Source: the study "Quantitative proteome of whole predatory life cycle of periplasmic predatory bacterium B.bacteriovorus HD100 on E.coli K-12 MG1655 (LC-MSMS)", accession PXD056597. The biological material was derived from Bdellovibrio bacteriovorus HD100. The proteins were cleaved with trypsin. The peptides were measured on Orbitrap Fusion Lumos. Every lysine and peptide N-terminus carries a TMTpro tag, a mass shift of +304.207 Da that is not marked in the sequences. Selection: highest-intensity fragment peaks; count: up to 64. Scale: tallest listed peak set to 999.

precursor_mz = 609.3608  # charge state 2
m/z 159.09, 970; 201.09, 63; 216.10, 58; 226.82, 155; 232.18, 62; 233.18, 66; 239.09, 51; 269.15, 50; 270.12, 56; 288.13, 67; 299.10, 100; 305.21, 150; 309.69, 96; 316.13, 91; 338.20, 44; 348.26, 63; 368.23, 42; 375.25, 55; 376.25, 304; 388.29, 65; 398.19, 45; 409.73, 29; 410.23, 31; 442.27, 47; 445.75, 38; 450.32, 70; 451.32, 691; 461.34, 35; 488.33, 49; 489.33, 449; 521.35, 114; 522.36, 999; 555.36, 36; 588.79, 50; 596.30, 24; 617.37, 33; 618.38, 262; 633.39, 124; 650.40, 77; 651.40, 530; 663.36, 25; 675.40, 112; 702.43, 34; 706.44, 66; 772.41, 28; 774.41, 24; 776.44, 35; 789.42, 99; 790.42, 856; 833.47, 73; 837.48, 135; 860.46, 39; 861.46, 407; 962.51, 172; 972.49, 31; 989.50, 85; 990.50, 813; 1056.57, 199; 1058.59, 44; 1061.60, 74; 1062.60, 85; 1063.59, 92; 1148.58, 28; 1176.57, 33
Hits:
1. HLFMPIR	90%
Mods: only the fixed ones; Elemental formula: C51[13C]7H93N13[15N]2O11S; Mass error: -0.4 ppm; Share of listed intensity explained: 4%; Cleavages seen: 4 of 6; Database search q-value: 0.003; Species: Bdellovibrio bacteriovorus; Neutral mass: 1216.707 Da; Order taken from the database: P5-R7
Fragment annotation:
- 305.21: tag ion
- 368.23: y(3)-17
- 442.27: b(1)
- 555.36: b(2)
- 663.36: y(5)
- 702.43: b(3)
- 776.44: y(6)
- 833.47: b(4)
Likely co-fragmented peptide: ALEGDAEWEAK, 3+, precursor 609.66. Ions: y(1) 451.32, b(2) 489.33, y(2) 522.36, b(3) 618.38, y(3) 651.40, b(4) 675.40, b(5) 790.42, y(4) 837.48, b(6) 861.46, b(7) 990.50